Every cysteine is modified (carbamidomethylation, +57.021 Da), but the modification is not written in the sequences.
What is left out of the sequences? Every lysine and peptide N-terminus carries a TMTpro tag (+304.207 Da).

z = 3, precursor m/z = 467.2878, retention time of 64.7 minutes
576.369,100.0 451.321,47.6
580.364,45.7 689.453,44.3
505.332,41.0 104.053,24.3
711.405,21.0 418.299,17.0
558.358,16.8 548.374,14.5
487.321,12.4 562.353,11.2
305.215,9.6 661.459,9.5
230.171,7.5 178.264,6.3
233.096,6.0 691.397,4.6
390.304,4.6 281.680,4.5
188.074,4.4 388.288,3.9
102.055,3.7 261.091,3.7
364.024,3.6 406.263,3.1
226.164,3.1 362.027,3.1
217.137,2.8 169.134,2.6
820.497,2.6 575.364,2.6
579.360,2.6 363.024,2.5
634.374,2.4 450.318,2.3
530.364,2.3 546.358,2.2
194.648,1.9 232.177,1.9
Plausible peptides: {"LSAIMEK": "secure"}
Modified residues: only the fixed ones; Formula: C50[13C]14H112N10[15N]4O17S; Monoisotopic mass: 1398.8402 Da; Intensity explained: 88%; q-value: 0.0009; Source protein: Adenylate kinase isoenzyme 1 (Ak1, Q9R0Y5); Protein's organism: Mus musculus; Observed mass: 1398.842 Da
Peaks accounted for: 102.055 = Imm-E; 104.053 = Imm-M; 226.164 = y1(2+); 233.096 = internal-ME-CO; 261.091 = internal-ME; 281.680 = y2-H2O(2+); 305.215 = whole tag; 390.304 = a1; 418.299 = b1; 451.321 = y1; 487.321 = b2-H2O; 505.332 = b2; 548.374 = a3; 558.358 = b3-H2O; 562.353 = y2-H2O; 576.369 = b3; 580.364 = y2; 661.459 = a4; 689.453 = b4; 711.405 = y3; 820.497 = b5

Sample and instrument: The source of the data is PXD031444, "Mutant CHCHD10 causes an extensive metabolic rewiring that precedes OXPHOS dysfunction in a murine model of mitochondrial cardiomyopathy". Sample from Mus musculus. Conditions of this sample: material: heart. Digested with trypsin. How were the spectra acquired? On Orbitrap Fusion Lumos, using HCD.